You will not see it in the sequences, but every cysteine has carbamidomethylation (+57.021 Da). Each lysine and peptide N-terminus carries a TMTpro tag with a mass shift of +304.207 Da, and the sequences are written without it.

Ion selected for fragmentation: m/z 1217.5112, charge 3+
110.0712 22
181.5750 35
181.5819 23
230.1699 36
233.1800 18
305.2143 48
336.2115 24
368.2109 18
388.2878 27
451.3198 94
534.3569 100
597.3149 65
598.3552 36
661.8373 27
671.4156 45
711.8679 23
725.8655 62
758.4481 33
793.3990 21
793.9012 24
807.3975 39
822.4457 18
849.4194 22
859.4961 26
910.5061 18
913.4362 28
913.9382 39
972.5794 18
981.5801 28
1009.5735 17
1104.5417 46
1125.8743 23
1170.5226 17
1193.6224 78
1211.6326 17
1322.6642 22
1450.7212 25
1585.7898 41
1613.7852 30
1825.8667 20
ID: SRSFQVS(+79.97)DEQYPDAT(+79.97)DEDLT(+79.97)SHM(+15.99)K
Match probability: 80%
Could also be: SRSFQVS(+79.97)DEQYPDATDEDLT(+79.97)S(+79.97)HM(+15.99)K (prob. 5%)
Same sequence; the site is what is uncertain.
Protein match: Osteopontin (Spp1, P10923); Location: 156-179; Neutral mass: 3649.512 Da
Marked peaks for the leading candidate:
110.0712 immonium H
305.2143 whole tag
336.2115 y3-CH4SO++
368.2109 y3++
451.3198 y1
534.3569 y2-CH4SO
597.3149 b8-H3PO4++
598.3552 y2
661.8373 b9-H3PO4++
671.4156 y3-CH4SO
725.8655 b10-H3PO4++
758.4481 y4-CH4SO
807.3975 b11-H3PO4++
822.4457 y4
910.5061 b5
913.4362 b13-H3PO4++
913.9382 b13-H3PO4++ isotope
981.5801 a6
1009.5735 b6
1193.6224 b8-H3PO4
1322.6642 b9-H3PO4
1450.7212 b10-H3PO4
1613.7852 b11-H3PO4
1825.8667 b13-H3PO4

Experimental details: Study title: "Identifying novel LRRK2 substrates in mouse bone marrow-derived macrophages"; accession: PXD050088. Source species: Mus musculus. Recorded for this sample: material: bone marrow-derived macrophages. The proteins had been digested by trypsin. Instrument: Orbitrap Eclipse; fragmentation: HCD.